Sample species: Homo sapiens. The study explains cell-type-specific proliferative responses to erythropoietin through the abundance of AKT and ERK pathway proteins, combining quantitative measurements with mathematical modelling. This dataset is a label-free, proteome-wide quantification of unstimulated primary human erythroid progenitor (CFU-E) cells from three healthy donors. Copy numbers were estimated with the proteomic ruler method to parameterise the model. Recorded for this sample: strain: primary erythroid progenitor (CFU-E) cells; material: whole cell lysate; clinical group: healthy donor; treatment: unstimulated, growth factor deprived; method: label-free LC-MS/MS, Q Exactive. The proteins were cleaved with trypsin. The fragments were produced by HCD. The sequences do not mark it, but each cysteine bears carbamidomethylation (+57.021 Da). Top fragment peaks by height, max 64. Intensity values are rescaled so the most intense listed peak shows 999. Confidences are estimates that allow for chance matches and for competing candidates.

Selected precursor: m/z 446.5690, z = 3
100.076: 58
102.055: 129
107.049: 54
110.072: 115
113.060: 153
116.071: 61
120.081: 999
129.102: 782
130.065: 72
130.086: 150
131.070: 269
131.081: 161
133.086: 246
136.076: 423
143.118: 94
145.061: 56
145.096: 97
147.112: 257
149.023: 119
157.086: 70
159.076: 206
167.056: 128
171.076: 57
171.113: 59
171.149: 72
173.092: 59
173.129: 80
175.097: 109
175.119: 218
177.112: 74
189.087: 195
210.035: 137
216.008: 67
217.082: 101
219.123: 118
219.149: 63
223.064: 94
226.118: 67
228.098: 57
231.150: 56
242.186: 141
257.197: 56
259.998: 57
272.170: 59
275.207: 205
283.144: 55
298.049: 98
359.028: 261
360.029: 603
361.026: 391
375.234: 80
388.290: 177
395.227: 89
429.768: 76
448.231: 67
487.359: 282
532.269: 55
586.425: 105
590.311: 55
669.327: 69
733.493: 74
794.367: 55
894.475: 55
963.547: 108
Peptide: TGSEN(+0.98)DFVVLKK
Chance of being right: 99%
Calculated mass: 1336.6874 Da; Precursor mass error: -1.7 ppm; Matched intensity: 39%; Bond coverage: 8 of 11; Source protein: Keratin, type II cytoskeletal 1b (KRT77, Q7Z794); Position in protein: 262-273; Order taken from the database: T1-G2, S3-E4, N5-D6
Peak identities:
102.055: Imm-E
120.081: Imm-F
129.102: y_1-18
130.086: y_1-17
131.081: a_2
147.112: y_1
159.076: b_2
228.098: b_3-18
257.197: y_2-18
275.207: y_2
388.290: y_3
487.359: y_4
586.425: y_5
590.311: y_10(2+)
733.493: y_6
963.547: y_8